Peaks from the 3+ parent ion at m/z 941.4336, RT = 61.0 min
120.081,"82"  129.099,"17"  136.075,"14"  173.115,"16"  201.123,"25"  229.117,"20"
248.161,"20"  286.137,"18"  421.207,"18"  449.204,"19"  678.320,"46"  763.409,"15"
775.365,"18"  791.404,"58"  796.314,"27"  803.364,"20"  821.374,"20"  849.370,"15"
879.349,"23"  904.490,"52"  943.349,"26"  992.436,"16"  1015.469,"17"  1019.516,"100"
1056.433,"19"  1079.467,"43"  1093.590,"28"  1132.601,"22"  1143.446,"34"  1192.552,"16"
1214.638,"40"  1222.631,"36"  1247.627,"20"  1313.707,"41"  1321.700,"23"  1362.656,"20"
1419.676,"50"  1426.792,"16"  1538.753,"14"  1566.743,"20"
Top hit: RTEYQLLDIDDGFLSLM[+15.9949]NM[+15.9949]DGDTK (0.99)
Modified residues: oxidation on M17 and oxidation on M19
Elemental formula: C119H188N30O45S2
Monoisotopic mass: 2821.2786 Da
Precursor mass error: +0.1 ppm
Matched intensity: 67%
Cleavages seen: 13 of 23
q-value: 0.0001
Residues the ladder does not order: R1-Q5, L14-S15, N18-D22, T23-K24
Annotation: 120.081 is immonium F, 136.075 is immonium Y, 201.123 is internal LS, 229.117 is internal LD, 248.161 is y2, 678.320 is b5, 763.409 is a6, 775.365 is b13-NH3^2+, 791.404 is b6, 796.314 is y7, 879.349 is y8-CH4SO, 904.490 is b7, 943.349 is y8, 992.436 is y9-CH4SO, 1019.516 is b8, 1056.433 is y9, 1079.467 is y10-CH4SO, 1132.601 is b9, 1192.552 is y11-CH4SO, 1247.627 is b10, 1362.656 is b11, 1419.676 is b12, 1538.753 is a13, 1566.743 is b13

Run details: Proteolysis was carried out with trypsin.